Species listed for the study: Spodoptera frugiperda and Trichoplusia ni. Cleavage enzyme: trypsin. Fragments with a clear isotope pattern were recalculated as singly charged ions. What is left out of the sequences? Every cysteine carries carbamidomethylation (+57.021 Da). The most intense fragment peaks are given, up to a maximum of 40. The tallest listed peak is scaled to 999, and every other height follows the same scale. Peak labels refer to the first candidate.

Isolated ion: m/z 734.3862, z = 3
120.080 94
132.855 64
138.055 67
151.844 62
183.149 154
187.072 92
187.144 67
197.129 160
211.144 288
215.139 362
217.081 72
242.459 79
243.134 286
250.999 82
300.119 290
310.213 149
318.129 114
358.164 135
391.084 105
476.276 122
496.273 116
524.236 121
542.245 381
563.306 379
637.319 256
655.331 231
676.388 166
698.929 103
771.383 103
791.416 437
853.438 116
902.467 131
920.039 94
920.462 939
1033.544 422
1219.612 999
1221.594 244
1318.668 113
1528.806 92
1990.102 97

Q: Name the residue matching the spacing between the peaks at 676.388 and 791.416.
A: Gap: 115.028 | Match: aspartate (D) | Residue mass: 115.027

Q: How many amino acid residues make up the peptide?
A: Residues: 20.

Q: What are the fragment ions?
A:
ion	m/z
y4+	476.28
y5+ +S	563.31
y6+ +L	676.39
y7+ +D	791.42
y8+ +E	920.46
y9+ +L	1033.54
y11+ +GE	1219.61
y12+ +V	1318.67
y14+ +PL	1528.81
b2+ +EI	243.13
b5-H2O+	542.25
b6-H2O+	655.33
a2+	215.14
int IP-CO	183.15
int GE	187.07
int IP	211.14
int SE	217.08
int SET-H2O	300.12
int PLV	310.21
int SET	318.13
int LED	358.16

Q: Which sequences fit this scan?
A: EISETIPLVGELEDLSSLEK
Probability: 0.99
Other contenders: none

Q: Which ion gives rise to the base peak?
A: The ion y11+ gives the peak at m/z 1219.612; it corresponds to the last 11 residues (GELEDLSSLEK), charge 1+.

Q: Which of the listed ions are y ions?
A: y4, y5, y6, y7, y8, y9, y11, y12 and y14.

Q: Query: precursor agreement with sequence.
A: Compared with the calculated m/z (734.3860), the error amounts to +0.2 ppm.

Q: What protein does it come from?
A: Ubiquitin thioesterase (LOC113497178, A0A7E5VVT6, Trichoplusia ni), residues 36 to 55.